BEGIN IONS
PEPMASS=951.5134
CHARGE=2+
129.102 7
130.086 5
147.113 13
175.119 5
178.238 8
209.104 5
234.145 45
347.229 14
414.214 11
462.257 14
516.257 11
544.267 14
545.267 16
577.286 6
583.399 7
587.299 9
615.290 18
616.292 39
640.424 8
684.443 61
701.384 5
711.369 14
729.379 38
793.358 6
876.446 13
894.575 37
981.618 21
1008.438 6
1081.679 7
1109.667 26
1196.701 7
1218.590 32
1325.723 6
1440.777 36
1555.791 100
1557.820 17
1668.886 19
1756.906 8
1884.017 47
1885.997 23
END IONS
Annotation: 129.102 [y1-H2O+], 130.086 [y1-NH3+], 147.113 [y1+], 234.145 [y2+], 347.229 [y3+], 462.257 [y4+], 577.286 [y5+], 583.399 [b5+], 684.443 [b6+], 793.358 [y7+], 894.575 [b8+], 981.618 [b9+], 1008.438 [y9+], 1081.679 [a10+], 1109.667 [b10+], 1196.701 [b11+], 1218.590 [y11+], 1325.723 [b12+], 1440.777 [b13+], 1555.791 [b14+], 1668.886 [b15+]
Likeliest peptide: RLLSLTPLSQSEDDLSK
Certainty: 99%
Competing matches: -
Molecular formula: C81H140N22O30
Theoretical neutral mass: 1901.0106 Da
Precursor error: +0.9 ppm
Explained intensity: 61%
Backbone bonds with an ion: 11 of 16
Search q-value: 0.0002
Protein: Probable hydroxyacid-oxoacid transhydrogenase, mitochondrial (LOC113496320, A0A7E5VSP0)
Position in protein: 437-453
Stretches of unproven order: R1-L5, P7-L8

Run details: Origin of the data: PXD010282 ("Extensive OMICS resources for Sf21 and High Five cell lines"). The study's record names Spodoptera frugiperda and Trichoplusia ni. Conditions of this sample: strain: High Five; material: cells; extract: tryptic peptides, high pH reversed-phase prefractionated; method: MaxQuant Andromeda peak list, HCD FTMS. Proteolysis was carried out with trypsin. The peak lists were processed by MaxQuant, which moves fragments of known charge to their 1+ m/z.